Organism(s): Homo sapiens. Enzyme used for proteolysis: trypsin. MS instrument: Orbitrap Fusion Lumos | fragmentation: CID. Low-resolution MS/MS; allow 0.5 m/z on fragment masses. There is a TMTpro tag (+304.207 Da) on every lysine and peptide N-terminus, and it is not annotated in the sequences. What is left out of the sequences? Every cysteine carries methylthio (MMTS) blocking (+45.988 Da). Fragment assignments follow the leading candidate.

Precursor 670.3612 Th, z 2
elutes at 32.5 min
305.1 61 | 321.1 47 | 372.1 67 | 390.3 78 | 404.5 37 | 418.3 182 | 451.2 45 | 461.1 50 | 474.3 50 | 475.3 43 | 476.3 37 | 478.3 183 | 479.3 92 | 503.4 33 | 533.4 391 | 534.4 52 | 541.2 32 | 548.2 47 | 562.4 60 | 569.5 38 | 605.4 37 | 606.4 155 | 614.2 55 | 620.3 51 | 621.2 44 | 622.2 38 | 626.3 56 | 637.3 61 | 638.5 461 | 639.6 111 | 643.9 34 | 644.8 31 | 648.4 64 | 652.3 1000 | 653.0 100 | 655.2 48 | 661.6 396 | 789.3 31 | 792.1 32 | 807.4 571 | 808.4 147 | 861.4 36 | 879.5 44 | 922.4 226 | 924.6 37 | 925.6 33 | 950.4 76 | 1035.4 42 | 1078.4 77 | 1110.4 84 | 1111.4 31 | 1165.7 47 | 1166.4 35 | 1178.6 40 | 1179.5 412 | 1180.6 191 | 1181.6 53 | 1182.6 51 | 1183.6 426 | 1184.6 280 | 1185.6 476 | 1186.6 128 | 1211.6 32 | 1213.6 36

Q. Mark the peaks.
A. 418.3 [b1]; 533.4 [b2]; 534.4 [b2+i]; 661.6 [prec-H2O²⁺]; 789.3 [y8-H2O]; 807.4 [y8]; 808.4 [y8+i]; 861.4 [b6-H2O]; 879.5 [b6]; 922.4 [y9]; 950.4 [b7]; 1078.4 [b8]; 1165.7 [b9]

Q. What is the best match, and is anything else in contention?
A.
1) LDGSTTAQSR	very high

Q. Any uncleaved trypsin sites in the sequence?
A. The peptide contains none.